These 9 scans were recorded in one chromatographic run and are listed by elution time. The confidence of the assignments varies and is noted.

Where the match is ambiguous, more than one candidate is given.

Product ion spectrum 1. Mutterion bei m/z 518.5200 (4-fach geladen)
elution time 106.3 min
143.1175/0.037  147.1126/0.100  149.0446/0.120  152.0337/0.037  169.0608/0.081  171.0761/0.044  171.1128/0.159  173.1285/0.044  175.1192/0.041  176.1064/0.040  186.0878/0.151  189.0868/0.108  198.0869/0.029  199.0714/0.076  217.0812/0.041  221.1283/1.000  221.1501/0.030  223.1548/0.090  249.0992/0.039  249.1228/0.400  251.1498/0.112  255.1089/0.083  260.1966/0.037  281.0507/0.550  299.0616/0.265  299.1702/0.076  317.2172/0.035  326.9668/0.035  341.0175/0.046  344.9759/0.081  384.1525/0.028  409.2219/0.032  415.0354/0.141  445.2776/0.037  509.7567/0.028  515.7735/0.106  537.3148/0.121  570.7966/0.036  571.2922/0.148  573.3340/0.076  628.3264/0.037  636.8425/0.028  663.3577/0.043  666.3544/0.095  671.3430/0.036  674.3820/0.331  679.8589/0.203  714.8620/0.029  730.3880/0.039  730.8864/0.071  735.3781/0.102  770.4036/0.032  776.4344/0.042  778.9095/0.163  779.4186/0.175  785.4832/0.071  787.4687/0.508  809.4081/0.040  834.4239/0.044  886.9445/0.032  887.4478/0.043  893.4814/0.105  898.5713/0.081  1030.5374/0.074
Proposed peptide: LGQSEPTSLQHNLEAYRK (near certain, 99%)
Elemental formula: C89H143N27O30 | Error: +0.7 ppm | Intensity explained: 23% | Source protein: Transketolase (TRIADDRAFT_37809, B3S0U4) | Order taken from the database: L1-G2, S4-E5, S8-Q10, N12-L13, A15-R17
Ions assigned: 143.1175 (a2), 147.1126 (y1), 171.1128 (b2), 299.1702 (b3), 515.7735 (y8^2), 537.3148 (y4), 570.7966 (y9-H2O^2), 571.2922 (y9-NH3^2), 666.3544 (y5), 671.3430 (y11-NH3^2), 679.8589 (y11^2), 730.3880 (y12^2), 770.4036 (y13-NH3^2), 778.9095 (y13^2), 834.4239 (y14-H2O^2), 886.9445 (y15^2), 887.4478 (y15^2 13C), 893.4814 (y7), 1030.5374 (y8)
Likely interfering peptide: TFITQQGIK/2 at m/z 518.30, with 249.1228 (b2), 260.1966 (y2), 317.2172 (y3), 445.2776 (y4), 573.3340 (y5), 674.3820 (y6), 787.4687 (y7)

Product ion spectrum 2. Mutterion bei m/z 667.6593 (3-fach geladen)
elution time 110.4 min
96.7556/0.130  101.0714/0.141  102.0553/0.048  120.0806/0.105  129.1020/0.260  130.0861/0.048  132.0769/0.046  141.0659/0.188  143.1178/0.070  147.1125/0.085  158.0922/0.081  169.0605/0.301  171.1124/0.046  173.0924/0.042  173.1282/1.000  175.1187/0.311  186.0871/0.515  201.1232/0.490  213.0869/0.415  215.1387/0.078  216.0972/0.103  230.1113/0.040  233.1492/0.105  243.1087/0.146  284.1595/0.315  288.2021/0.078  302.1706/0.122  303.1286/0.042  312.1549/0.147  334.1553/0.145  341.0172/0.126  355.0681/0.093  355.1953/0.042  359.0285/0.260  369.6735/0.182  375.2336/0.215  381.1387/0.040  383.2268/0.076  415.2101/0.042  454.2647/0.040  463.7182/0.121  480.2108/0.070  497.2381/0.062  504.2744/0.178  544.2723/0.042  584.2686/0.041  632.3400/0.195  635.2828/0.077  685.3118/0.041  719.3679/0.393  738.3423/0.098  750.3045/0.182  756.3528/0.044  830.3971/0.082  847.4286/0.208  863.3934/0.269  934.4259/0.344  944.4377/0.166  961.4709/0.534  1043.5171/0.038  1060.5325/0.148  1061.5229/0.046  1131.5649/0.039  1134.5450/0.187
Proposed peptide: ANPDVGSGATAVNQSQESIR (near certain, 99%)
Elemental formula: C80H133N27O33 | Error: +0.1 ppm | Intensity explained: 40% | Source protein: Aminopeptidase (TRIADDRAFT_35766, B3RU54) | Order taken from the database: A1-N2, P3-V5, G6-T10
Ions assigned: 101.0714 (imm(Q)), 102.0553 (imm(E)), 158.0922 (a2), 169.0605 (b2-NH3), 175.1187 (y1), 186.0871 (b2), 216.0972 (int. SGA), 230.1113 (int. GAT), 288.2021 (y2), 312.1549 (int. PDV), 375.2336 (y3), 381.1387 (b4-NH3), 415.2101 (y7-H2O^2), 480.2108 (b5-NH3), 497.2381 (b5), 504.2744 (y4), 632.3400 (y5), 719.3679 (y6), 830.3971 (y7-NH3), 847.4286 (y7), 944.4377 (y8-NH3), 961.4709 (y8), 1043.5171 (y9-NH3), 1060.5325 (y9), 1131.5649 (y10)

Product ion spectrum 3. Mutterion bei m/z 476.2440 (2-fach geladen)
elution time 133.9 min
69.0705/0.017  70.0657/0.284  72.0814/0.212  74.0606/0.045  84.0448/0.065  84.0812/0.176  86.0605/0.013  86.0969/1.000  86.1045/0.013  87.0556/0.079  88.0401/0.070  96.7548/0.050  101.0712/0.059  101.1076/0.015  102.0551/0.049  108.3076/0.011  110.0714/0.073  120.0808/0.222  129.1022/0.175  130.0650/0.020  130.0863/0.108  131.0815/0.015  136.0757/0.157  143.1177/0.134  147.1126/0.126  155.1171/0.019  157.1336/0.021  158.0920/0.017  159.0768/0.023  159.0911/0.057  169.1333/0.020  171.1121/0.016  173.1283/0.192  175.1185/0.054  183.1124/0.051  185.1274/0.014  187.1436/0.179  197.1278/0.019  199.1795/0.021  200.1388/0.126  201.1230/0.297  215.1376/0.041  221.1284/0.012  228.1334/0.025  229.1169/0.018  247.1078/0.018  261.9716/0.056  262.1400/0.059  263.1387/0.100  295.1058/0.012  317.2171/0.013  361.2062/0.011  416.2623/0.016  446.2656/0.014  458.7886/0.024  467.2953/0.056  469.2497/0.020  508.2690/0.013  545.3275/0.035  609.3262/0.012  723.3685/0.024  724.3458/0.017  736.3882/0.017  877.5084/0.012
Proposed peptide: DLNTFVDK (very likely, 90%)
Elemental formula: C42H66N10O15 | Error: +2.7 ppm | Intensity explained: 57% | Source protein: Coatomer subunit delta (TRIADDRAFT_61957, B3SCF9) | Order taken from the database: D1-L2
Ions assigned: 72.0814 (imm(V)), 74.0606 (imm(T)), 84.0812 (imm(K-NH3)), 86.0969 (imm(L/I)), 87.0556 (imm(N)), 88.0401 (a1), 101.1076 (imm(K)), 120.0808 (imm(F)), 129.1022 (y1-H2O), 130.0863 (y1-NH3), 147.1126 (y1), 200.1388 (int. LN-CO), 201.1230 (a2), 228.1334 (int. LN), 229.1169 (b2), 262.1400 (y2), 361.2062 (y3), 508.2690 (y4), 609.3262 (y5), 723.3685 (y6)

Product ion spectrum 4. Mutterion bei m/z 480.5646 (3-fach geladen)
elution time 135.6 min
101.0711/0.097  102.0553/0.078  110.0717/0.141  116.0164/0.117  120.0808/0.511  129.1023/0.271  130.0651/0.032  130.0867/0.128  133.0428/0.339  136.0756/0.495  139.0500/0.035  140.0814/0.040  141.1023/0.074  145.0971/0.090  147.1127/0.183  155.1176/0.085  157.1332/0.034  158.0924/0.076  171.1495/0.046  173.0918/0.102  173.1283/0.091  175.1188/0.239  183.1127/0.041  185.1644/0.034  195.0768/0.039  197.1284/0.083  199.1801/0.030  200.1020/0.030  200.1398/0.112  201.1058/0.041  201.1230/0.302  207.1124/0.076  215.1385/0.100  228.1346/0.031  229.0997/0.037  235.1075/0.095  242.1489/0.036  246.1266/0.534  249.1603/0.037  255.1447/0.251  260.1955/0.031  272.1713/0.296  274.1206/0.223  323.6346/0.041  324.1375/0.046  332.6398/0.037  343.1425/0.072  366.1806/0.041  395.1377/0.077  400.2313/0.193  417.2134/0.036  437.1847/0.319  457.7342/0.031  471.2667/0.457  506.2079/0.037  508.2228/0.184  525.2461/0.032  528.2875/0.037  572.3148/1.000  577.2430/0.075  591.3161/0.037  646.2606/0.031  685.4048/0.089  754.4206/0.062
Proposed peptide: C[Carbamidomethyl]LYAC[Carbamidomethyl]SLTAQPR (near certain, 99%)
Elemental formula: C60H98N18O19S2 | Error: +1.6 ppm | Intensity explained: 68% | Source protein: Tr-type G domain-containing protein (TRIADDRAFT_37398, B3RSP1) | Order taken from the database: C1-L2, C5-S6
Ions assigned: 101.0711 (imm(Q)), 133.0428 (a1), 136.0756 (imm(Y)), 145.0971 (int. TA-CO), 158.0924 (y1-NH3), 173.0918 (int. TA), 173.1283 (int. SL-CO), 175.1188 (y1), 183.1127 (int. SL-H2O), 197.1284 (int. LT-H2O), 200.1020 (int. AQ), 201.1230 (int. SL), 207.1124 (int. YA-CO), 215.1385 (int. LT), 235.1075 (int. YA), 246.1266 (a2), 255.1447 (y2-NH3), 272.1713 (y2), 274.1206 (b2), 395.1377 (int. YAC[Carbamidomethyl]), 400.2313 (y3), 437.1847 (b3), 471.2667 (y4), 508.2228 (b4), 572.3148 (y5), 685.4048 (y6), 754.4206 (y7-H2O)

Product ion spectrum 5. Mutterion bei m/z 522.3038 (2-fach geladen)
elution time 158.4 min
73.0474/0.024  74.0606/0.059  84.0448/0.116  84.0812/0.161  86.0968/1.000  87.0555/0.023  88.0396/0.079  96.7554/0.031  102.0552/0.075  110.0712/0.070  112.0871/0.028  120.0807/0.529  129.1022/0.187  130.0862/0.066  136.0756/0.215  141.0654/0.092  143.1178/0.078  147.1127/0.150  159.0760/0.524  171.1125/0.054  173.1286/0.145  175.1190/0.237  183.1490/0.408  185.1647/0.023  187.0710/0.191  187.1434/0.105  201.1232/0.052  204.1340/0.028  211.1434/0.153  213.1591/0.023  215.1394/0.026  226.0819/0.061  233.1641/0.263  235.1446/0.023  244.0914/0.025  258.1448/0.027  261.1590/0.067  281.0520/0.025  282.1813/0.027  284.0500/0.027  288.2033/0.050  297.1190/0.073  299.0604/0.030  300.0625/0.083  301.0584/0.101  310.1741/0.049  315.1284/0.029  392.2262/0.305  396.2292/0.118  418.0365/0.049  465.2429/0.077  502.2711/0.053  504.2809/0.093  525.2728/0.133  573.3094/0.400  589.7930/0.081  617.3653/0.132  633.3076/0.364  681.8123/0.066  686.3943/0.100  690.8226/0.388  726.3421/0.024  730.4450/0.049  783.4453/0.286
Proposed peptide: FLPIANVNR (likely, 80%)
Ions assigned: 86.0968 (imm(L/I)), 87.0555 (imm(N)), 112.0871 (imm(R-NH3)), 120.0807 (imm(F)), 175.1190 (y1), 233.1641 (a2), 261.1590 (b2), 282.1813 (int. PIA), 392.2262 (y7^2), 502.2711 (y4), 573.3094 (y5), 686.3943 (y6), 783.4453 (y7)

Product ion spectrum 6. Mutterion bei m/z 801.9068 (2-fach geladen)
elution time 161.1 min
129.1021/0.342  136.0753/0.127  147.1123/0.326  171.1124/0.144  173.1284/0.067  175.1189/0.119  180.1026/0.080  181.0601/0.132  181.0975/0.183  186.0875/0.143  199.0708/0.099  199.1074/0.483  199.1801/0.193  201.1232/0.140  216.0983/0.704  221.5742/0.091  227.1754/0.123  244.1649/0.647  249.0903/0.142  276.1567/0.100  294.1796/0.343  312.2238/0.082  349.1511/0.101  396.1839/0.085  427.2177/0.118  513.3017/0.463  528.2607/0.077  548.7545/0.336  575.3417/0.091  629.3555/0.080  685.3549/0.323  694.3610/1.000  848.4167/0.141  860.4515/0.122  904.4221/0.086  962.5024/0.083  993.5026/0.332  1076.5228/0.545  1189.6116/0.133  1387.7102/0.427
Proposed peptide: SQPTIDTSM[Oxidation]LPTAPK (near certain, 99%)
Elemental formula: C68H115N17O25S | Error: +1.2 ppm | Intensity explained: 66% | Source protein: RRM domain-containing protein (TRIADDRAFT_53556, B3RPI6) | Order taken from the database: S1-Q2, P3-T4, D6-T7, S8-L10, P11-A13
Ions assigned: 129.1021 (y1-H2O), 147.1123 (y1), 171.1124 (int. PT-CO), 181.0975 (int. PT-H2O), 199.0708 (b2-NH3), 199.1074 (int. PT), 216.0983 (b2), 244.1649 (y2), 396.1839 (b4-H2O), 427.2177 (int. PTID), 513.3017 (y5), 685.3549 (y13-H2O^2), 694.3610 (y13^2), 860.4515 (y8), 1076.5228 (y10), 1189.6116 (y11), 1387.7102 (y13)

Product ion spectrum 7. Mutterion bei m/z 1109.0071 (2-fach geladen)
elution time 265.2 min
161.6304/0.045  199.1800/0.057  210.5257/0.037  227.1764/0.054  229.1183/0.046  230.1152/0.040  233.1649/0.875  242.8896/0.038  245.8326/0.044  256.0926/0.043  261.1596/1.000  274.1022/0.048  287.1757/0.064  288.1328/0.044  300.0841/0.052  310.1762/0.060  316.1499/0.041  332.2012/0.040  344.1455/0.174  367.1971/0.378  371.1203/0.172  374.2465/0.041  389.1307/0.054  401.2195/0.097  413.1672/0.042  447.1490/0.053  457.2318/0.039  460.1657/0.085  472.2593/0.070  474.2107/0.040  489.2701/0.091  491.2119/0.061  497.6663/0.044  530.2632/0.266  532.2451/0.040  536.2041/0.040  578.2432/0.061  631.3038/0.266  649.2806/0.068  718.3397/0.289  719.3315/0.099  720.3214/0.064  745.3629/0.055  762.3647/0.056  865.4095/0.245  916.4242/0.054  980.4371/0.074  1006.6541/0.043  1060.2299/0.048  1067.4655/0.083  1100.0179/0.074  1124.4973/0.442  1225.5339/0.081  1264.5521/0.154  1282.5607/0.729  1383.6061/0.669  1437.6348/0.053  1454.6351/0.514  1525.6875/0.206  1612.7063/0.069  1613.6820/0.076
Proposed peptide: no confident match

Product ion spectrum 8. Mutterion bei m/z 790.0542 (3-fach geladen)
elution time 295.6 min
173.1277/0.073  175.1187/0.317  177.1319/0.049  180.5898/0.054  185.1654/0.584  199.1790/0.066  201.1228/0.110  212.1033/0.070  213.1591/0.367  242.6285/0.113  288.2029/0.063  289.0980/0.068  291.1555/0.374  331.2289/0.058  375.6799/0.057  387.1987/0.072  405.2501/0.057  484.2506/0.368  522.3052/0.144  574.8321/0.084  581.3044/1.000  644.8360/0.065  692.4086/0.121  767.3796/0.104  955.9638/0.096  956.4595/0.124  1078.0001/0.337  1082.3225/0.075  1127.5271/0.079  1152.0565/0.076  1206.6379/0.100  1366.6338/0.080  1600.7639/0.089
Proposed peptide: not identified

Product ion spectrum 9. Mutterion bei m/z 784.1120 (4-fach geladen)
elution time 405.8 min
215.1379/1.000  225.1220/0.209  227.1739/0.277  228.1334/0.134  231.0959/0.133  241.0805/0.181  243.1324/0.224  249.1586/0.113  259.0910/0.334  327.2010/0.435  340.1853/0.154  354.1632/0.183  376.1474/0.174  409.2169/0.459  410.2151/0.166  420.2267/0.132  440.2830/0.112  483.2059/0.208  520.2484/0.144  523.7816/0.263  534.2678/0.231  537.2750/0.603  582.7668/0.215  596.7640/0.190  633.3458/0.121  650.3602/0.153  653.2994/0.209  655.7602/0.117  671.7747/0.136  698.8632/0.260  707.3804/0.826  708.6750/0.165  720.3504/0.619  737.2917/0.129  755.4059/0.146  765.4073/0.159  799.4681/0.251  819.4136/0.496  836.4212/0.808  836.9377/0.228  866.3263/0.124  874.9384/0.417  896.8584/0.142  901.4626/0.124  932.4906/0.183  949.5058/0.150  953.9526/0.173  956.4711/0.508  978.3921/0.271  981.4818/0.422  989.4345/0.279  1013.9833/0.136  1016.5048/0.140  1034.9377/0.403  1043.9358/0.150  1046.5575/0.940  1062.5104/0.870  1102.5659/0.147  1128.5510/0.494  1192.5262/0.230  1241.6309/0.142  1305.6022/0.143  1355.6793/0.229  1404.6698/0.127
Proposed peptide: no confident match
A peptide near this m/z would explain some peaks: ILPDYPYRDDGLLVWNC[Carbamidomethyl]IK/3 at m/z 784.07, with 227.1739 (b2), 420.2267 (y3), 534.2678 (y4), 720.3504 (y5), 819.4136 (y6), 1305.6022 (b11)

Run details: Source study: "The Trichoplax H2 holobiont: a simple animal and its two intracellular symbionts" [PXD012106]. The biological material was derived from Trichoplax sp. H2. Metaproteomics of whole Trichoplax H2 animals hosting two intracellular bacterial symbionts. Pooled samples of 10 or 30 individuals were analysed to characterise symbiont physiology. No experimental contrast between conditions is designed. Sample conditions: material: whole animals. Digest: trypsin. MS/MS on Q Exactive, fragmentation by HCD.